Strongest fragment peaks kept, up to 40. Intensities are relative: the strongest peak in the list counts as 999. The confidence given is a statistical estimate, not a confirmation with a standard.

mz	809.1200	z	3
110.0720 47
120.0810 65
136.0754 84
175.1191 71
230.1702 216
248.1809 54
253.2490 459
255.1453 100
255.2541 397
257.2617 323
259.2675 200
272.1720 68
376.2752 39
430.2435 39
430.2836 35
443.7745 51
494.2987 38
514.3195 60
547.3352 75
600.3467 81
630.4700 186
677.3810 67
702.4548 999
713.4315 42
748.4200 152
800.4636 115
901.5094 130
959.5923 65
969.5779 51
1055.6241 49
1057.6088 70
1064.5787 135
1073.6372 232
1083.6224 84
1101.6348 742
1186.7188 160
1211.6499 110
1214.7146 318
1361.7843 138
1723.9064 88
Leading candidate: (+229.16)-K(+229.16)DPSTNLFYTSLGIGTPR (99%)
PTMs: a TMT 6/10/11-plex tag on the N-terminus and a TMT 6/10/11-plex tag on K1 | Chemical formula: C104[13C]8H179N25[15N]2O32 | Mass error: -1.5 ppm | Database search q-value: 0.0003 | Residues the ladder does not order: K1-D2, P3-S4, G13-I14, G15-T16
Identified fragments: 120.0810 -> imm F | 136.0754 -> imm Y | 175.1191 -> y(1) | 230.1702 -> intact tag | 255.1453 -> y(2)-NH3 | 272.1720 -> y(2) | 430.2435 -> y(4) | 443.7745 -> b(4)^2 | 494.2987 -> b(5)^2 | 600.3467 -> y(6) | 702.4548 -> b(2) | 713.4315 -> y(7) | 800.4636 -> y(8) | 901.5094 -> y(9) | 969.5779 -> b(5)-H2O | 1064.5787 -> y(10) | 1073.6372 -> a(6) | 1083.6224 -> b(6)-H2O | 1101.6348 -> b(6) | 1186.7188 -> a(7) | 1211.6499 -> y(11) | 1214.7146 -> b(7) | 1361.7843 -> b(8) | 1723.9064 -> y(16)

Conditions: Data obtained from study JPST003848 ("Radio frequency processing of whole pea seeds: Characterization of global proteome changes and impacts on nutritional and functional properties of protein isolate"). The sample was obtained from Lathyrus oleraceus subsp. oleraceus. The sample: material: seed protein isolate. Digestion protease: trypsin. Data acquired on Q Exactive.